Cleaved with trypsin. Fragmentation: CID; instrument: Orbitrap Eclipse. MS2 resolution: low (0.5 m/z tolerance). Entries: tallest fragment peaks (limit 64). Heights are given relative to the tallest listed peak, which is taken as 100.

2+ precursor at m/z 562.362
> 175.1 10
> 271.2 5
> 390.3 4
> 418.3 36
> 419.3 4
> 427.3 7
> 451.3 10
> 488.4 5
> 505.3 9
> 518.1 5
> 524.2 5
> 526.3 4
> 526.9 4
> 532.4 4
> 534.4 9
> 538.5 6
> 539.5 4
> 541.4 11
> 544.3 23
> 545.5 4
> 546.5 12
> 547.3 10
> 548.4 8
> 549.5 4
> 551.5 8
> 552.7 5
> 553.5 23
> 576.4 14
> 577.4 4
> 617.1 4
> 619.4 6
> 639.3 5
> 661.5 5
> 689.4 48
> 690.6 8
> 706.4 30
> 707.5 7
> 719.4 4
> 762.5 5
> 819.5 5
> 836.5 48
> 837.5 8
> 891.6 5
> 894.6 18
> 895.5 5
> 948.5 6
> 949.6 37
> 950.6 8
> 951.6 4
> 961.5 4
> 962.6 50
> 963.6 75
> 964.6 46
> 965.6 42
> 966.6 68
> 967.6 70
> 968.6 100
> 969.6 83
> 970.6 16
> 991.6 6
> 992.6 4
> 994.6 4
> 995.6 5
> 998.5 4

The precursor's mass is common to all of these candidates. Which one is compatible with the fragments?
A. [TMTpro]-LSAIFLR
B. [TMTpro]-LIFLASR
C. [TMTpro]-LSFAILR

It's A: [TMTpro]-LSAIFLR. Matching b and y ions: 10 for A, 4 for B and 7 for C.

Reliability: firm, 99%
Peak annotations:
175.1,y(1)
271.2,y(2)-NH3
390.3,a(1)
418.3,b(1)
419.3,b(1) 13C
505.3,b(2)
553.5,p-H2O(2+)
576.4,b(3)
577.4,b(3) 13C
619.4,y(5)
661.5,a(4)
689.4,b(4)
690.6,b(4) 13C
706.4,y(6)
707.5,y(6) 13C
836.5,b(5)
837.5,b(5) 13C
949.6,b(6)
950.6,b(6) 13C